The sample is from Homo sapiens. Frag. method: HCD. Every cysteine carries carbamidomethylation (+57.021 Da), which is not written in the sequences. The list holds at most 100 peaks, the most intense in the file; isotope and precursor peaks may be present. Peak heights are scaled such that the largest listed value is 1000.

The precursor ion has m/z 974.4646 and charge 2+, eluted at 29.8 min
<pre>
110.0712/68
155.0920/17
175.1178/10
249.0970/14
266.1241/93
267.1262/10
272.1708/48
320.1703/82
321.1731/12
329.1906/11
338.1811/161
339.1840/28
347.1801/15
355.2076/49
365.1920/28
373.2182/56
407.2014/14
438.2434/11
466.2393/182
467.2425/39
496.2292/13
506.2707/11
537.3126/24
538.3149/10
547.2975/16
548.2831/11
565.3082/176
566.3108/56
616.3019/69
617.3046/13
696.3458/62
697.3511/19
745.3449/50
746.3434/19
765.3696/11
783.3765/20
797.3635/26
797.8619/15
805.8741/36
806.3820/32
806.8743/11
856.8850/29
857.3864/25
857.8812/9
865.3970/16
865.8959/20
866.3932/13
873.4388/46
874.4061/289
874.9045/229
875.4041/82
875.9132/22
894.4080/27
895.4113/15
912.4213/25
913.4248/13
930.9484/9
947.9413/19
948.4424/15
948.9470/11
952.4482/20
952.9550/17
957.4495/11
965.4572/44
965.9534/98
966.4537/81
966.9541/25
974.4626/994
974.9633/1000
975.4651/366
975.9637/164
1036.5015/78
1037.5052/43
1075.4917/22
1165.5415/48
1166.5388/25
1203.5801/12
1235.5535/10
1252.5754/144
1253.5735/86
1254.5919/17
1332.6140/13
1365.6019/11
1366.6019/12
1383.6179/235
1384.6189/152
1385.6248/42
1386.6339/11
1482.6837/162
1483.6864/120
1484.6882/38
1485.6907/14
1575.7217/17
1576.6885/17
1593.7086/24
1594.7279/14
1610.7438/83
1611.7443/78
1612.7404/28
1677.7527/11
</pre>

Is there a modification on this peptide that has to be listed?
No, none.

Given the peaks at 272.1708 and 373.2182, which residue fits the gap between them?
Taking the difference yields 101.0474, in agreement with threonine (T), residue mass 101.0477.

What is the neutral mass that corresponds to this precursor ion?
1946.915 Da, calculated as (m/z − 1.00728) × 2.

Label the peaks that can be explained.
y1 +R: 175.1178
y2 +P: 272.1708
y3 +T: 373.2182
y5 +NE: 616.3019
y6 +E: 745.3449
y7 +K: 873.4388
y8 +Y: 1036.5015
y9 +E: 1165.5415
y10 +S: 1252.5754
y11 +M: 1383.6179
y12 +V: 1482.6837
y13 +Q: 1610.7438
y13(2+): 805.8741
y14(2+) +H: 874.4061
y15(2+) +I: 930.9484
b3 +SIH: 338.1811
b4 +Q: 466.2393
b5 +V: 565.3082
b6 +M: 696.3458
b7 +S: 783.3765
b8 +E: 912.4213
b9 +Y: 1075.4917
b10 +K: 1203.5801
b11 +E: 1332.6140
y3-H2O: 355.2076
y10-NH3: 1235.5535
y11-H2O: 1365.6019
y11-NH3: 1366.6019
y13-NH3: 1593.7086
y13-NH3(2+): 797.3635
y14-H2O(2+): 865.3970
y14-NH3(2+): 865.8959
b3-H2O: 320.1703
b5-H2O: 547.2975
b5-NH3: 548.2831
b7-H2O: 765.3696
b8-H2O: 894.4080
a4: 438.2434
a5: 537.3126
precursor-H2O(2+): 965.4572
precursor-NH3(2+): 965.9534
precursor(2+): 974.4626
int(HQ): 266.1241
int(HQV): 365.1920
int(HQVM): 496.2292
imm(H): 110.0712
int(HQ) M+1: 267.1262
b3-H2O M+1: 321.1731
b3 M+1: 339.1840
b4 M+1: 467.2425
a5 M+1: 538.3149
b5 M+1: 566.3108
y5 M+1: 617.3046
b6 M+1: 697.3511
y6 M+1: 746.3434
y13-NH3(2+) M+1: 797.8619
y13(2+) M+1: 806.3820
y14-NH3(2+) M+1: 866.3932
y14(2+) M+1: 874.9045
y14(2+) M+2: 875.4041
y14(2+) M+3: 875.9132
b8-H2O M+1: 895.4113
b8 M+1: 913.4248
precursor-NH3(2+) M+1: 966.4537
precursor-NH3(2+) M+2: 966.9541
precursor(2+) M+1: 974.9633
precursor(2+) M+2: 975.4651
precursor(2+) M+3: 975.9637
y8 M+1: 1037.5052
y9 M+1: 1166.5388
y10 M+1: 1253.5735
y11 M+1: 1384.6189
y11 M+2: 1385.6248
y11 M+3: 1386.6339
y12 M+1: 1483.6864
y12 M+2: 1484.6882
y12 M+3: 1485.6907
y13 M+1: 1611.7443
y13 M+2: 1612.7404

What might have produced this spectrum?
SIHQVMSEYKENETPR, near certain, 99%

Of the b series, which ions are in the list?
b3, b4, b5, b6, b7, b8, b9, b10 and b11.

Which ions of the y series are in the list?
y1, y2, y3, y5, y6, y7, y8, y9, y10, y11, y12, y13, y14 and y15.

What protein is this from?
Putative ankyrin repeat domain-containing protein 26-like protein (ANKRD26P1, Q6NSI1), residues 215 to 230.